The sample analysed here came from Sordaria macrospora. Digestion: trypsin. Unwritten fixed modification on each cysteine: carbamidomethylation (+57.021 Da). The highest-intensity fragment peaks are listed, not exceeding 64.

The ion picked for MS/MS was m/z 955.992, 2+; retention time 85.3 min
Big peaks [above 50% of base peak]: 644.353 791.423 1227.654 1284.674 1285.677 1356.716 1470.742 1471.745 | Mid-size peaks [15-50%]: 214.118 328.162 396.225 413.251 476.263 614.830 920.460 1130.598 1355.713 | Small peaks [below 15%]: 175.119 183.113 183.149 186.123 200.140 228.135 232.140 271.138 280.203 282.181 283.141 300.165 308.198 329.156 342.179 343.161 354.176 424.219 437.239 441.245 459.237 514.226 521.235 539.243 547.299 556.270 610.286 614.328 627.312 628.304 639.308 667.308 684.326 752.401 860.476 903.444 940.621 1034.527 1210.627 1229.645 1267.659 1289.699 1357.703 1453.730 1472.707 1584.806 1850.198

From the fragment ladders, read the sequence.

The precursor's neutral mass is 1909.969 Da, given m/z 955.992 and charge 2+.

y ladder, read from the C-terminal end, beginning with water plus a proton (19.018):
y1 175.119: +156.101 = R
y2 232.140: +57.021 = G
y4 476.263: +244.123 = a gap that fits F + P, or L/I + M (order open)
y5 547.299: +71.036 = A
y6 644.353: +97.054 = P
y7 791.423: +147.070 = F
y8 920.460: +129.037 = E
y10 1130.598: +210.138 = a gap that fits L/I + P (order open)
y11 1227.654: +97.056 = P
y12 1284.674: +57.020 = G
y13 1355.713: +71.039 = A
y14 1470.742: +115.029 = D
Spacing between the final y ion and MH+: 440.23 = an unassigned stretch

b fragments, read from the N-terminus, starting with one proton (1.007):
b(n) 214.118: +213.111 = a gap that fits G + R, or N + V (order open)
b(n) 328.162: +114.044 = N
b(n) 441.245: +113.083 = L/I
b(n) 556.270: +115.025 = D
b(n) 627.312: +71.042 = A
b(n) 684.326: +57.014 = G

Result: <213.111>NLDAGP<210.138>EFPA<244.123>GR, incomplete where a mass is shown. L = Leu or Ile.

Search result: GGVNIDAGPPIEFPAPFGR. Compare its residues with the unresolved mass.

213.111 Da is GGV, whose residues add up to 213.111.
210.138 Da is PI, whose residues add up to 210.137.
244.123 Da is PF, whose residues add up to 244.121.
The whole peptide comes to 1909.969 Da, against 1909.969 measured.

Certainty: confident
What each peak is:
* 1227.65 = y11+
* 1285.68 = y12+ 13C
* 1284.67 = y12+
* 1471.75 = y14+ 13C
* 644.35 = y6+
* 1470.74 = y14+
* 1356.72 = y13+ 13C
* 791.42 = y7+
* 1355.71 = y13+
* 476.26 = y4+
* 214.12 = b3+
* 328.16 = b4+
* 920.46 = y8+
* 1130.60 = y10+
* 413.25 = a5+
* 424.22 = b5-NH3+
* 200.14 = int(NI-CO)
* 627.31 = b7+
* 614.33 = y11++
* 441.25 = b5+
* 343.16 = int(NID)
* 437.24 = int(PPIE)
* 539.24 = b6-NH3+
* 610.29 = b7-NH3+
* 228.14 = int(NI)
* 232.14 = y2+
* 684.33 = b8+
* 667.31 = b8-NH3+
* 175.12 = y1+
* 547.30 = y5+
* 1210.63 = y11-NH3+
* 459.24 = y4-NH3+
* 308.20 = int(PPI)
* 903.44 = y8-NH3+
* 1267.66 = y12-NH3+
* 556.27 = b6+
* 300.17 = a4+
* 271.14 = int(GVN)
* 186.12 = a3+